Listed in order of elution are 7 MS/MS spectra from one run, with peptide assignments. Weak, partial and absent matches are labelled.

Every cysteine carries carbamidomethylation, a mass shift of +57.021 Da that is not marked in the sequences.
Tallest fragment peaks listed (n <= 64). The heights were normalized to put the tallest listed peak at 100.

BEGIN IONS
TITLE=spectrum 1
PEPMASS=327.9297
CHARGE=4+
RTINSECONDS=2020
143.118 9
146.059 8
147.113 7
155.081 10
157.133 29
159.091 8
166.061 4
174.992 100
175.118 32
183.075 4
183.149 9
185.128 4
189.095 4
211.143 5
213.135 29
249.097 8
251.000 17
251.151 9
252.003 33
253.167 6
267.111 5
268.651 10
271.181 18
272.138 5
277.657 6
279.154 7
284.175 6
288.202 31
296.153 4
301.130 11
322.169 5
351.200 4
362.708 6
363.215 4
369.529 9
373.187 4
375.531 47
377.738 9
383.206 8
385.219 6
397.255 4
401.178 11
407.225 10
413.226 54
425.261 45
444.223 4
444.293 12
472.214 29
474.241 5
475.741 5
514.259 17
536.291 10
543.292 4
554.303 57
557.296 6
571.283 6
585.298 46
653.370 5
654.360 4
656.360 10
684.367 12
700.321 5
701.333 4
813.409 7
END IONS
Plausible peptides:
#1 AIRDEAVEHIR - 0.99
Assignments: 157.13 [a2], 175.12 [y1], 185.13 [b2], 213.14 [y3 2+], 251.15 [internal-HI], 268.65 [y4-H2O 2+], 277.66 [y4 2+], 288.20 [y2], 362.71 [y6 2+], 375.53 [y9 3+], 385.22 [internal-IRD], 401.18 [internal-RDE], 413.23 [y10 3+], 425.26 [y3], 472.21 [internal-RDEA], 475.74 [y8-H2O 2+], 514.26 [internal-IRDE], 536.29 [y4-H2O], 554.30 [y4], 585.30 [b5], 653.37 [y5]

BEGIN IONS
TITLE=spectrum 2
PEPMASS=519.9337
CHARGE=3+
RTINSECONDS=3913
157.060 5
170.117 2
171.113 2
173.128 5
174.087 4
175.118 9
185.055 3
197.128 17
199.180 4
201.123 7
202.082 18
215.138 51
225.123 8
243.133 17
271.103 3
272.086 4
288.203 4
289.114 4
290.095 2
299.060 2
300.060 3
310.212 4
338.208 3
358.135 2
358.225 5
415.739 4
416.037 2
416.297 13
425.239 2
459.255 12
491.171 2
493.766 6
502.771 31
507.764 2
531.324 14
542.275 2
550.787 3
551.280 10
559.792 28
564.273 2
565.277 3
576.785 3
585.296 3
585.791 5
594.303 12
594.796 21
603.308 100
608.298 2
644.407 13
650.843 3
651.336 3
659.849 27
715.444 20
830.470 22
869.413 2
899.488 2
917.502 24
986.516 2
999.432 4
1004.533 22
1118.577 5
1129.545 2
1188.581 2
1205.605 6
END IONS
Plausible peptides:
#1 FLAPEAGGRDSPGGAR - 0.45
#2 another sequence or form - 0.55
Assignments: 175.12 [y1], 507.76 [b10 2+], 542.28 [b11-H2O 2+], 551.28 [b11 2+], 565.28 [y12 2+], 899.49 [b9], 1129.55 [y12]

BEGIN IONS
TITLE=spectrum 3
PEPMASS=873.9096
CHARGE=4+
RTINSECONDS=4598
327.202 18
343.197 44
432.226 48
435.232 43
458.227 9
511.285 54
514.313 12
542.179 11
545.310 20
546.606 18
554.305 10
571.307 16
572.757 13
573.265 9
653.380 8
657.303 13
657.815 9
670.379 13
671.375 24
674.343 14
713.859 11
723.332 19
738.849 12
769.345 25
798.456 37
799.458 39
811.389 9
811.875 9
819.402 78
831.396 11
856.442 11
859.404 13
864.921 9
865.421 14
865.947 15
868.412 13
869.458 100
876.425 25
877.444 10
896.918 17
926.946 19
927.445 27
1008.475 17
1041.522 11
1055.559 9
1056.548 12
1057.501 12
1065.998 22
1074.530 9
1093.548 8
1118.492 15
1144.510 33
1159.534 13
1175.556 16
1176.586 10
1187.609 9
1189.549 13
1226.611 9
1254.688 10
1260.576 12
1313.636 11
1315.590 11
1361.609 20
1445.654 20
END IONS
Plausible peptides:
#1 LNVFKNDQDTWDYTNPNLSGQGDPGSNPNKR at M+1 - 0.90
Assignments: 327.20 [b3], 435.23 [y8 2+], 514.31 [y4], 546.61 [y16 3+], 657.30 [y13 2+], 713.86 [y14 2+], 738.85 [b12 2+], 811.88 [b13-NH3 2+], 819.40 [y16 2+], 869.46 [y8], 876.43 [y17 2+], 926.95 [y18 2+], 927.45 [y18 2+ isotope], 1008.48 [y19 2+], 1041.52 [y10], 1057.50 [b9-NH3], 1066.00 [y20 2+], 1074.53 [b9], 1175.56 [b10], 1226.61 [y12], 1313.64 [y13], 1445.65 [y26 2+]

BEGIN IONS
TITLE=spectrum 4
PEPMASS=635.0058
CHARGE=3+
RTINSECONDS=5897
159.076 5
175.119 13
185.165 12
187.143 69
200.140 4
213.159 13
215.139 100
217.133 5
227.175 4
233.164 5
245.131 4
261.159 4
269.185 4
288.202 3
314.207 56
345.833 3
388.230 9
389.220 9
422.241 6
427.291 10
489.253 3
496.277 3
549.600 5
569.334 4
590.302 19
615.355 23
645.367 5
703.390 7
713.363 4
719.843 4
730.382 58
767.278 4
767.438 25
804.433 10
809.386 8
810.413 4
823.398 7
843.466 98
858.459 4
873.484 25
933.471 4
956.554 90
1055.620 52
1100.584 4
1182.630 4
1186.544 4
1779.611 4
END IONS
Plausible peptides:
#1 FVRLEIDPETITWQR - 0.90
Assignments: 175.12 [y1], 245.13 [y3 2+], 489.25 [y3], 590.30 [y4], 645.37 [b5], 703.39 [y5], 804.43 [y6], 873.48 [b7], 933.47 [y7], 1182.63 [b10-H2O]

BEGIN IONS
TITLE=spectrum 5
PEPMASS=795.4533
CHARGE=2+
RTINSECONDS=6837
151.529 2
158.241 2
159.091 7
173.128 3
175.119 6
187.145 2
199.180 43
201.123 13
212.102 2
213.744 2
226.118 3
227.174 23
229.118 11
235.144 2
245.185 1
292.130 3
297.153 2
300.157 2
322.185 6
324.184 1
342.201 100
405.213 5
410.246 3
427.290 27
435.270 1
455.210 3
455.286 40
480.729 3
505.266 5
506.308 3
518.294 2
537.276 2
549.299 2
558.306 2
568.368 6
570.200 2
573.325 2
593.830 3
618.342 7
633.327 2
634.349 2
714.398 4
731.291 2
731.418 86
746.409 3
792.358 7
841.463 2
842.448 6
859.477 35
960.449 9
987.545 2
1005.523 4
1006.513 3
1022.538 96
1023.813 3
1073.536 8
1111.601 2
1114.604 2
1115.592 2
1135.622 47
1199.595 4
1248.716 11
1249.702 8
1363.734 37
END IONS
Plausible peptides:
#1 IIDIIYQPQAIFR - 0.99
Assignments: 175.12 [y1], 199.18 [a2], 201.12 [internal-ID-CO], 226.12 [internal-QP], 227.17 [b2], 229.12 [internal-ID], 292.13 [internal-YQ], 297.15 [internal-PQA], 322.19 [y2], 342.20 [b3], 405.21 [internal-IYQ], 427.29 [a4], 435.27 [y3], 455.29 [b4], 505.27 [internal-DIIY], 506.31 [y4], 518.29 [internal-IIYQ], 568.37 [b5], 714.40 [y6-NH3], 731.42 [y6], 842.45 [y7-NH3], 1022.54 [y8], 1135.62 [y9], 1248.72 [y10], 1363.73 [y11]

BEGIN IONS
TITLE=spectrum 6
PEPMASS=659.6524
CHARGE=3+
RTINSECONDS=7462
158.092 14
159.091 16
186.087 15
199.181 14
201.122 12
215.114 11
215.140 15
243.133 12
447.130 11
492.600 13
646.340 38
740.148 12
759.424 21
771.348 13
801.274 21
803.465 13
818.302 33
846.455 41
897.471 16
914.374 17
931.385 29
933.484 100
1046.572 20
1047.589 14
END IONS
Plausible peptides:
#1 NADMQEELISSLEEQLK - 0.90
Assignments: 158.09 [a2], 186.09 [b2], 201.12 [internal-IS], 215.14 [internal-EL-CO], 243.13 [internal-EL], 646.34 [y5], 759.42 [y6], 801.27 [b7-NH3], 818.30 [b7], 846.46 [y7], 931.39 [b8], 933.48 [y8], 1046.57 [y9]

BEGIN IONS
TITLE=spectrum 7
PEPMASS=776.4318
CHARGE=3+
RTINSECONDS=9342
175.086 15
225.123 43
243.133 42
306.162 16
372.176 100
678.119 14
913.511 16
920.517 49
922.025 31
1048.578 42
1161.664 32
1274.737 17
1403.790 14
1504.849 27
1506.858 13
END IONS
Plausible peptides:
#1 (ac)-SIEIPAGLTELLQGFTVEVLR - 0.90
Assignments: 225.12 [b2-H2O], 243.13 [b2], 372.18 [b3], 913.51 [y17-NH3 2+], 920.52 [y8], 922.03 [y17 2+], 1048.58 [y9], 1161.66 [y10], 1274.74 [y11], 1403.79 [y12], 1504.85 [y13]

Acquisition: Source organism: Cricetulus griseus. Sample conditions: strain: CHO-K1 (monoclonal antibody producing); material: cells; medium: SFM-II; treatment: 37 °C (no shift). The protease used was trypsin. Fragmentation by HCD; spectra measured on Orbitrap Eclipse.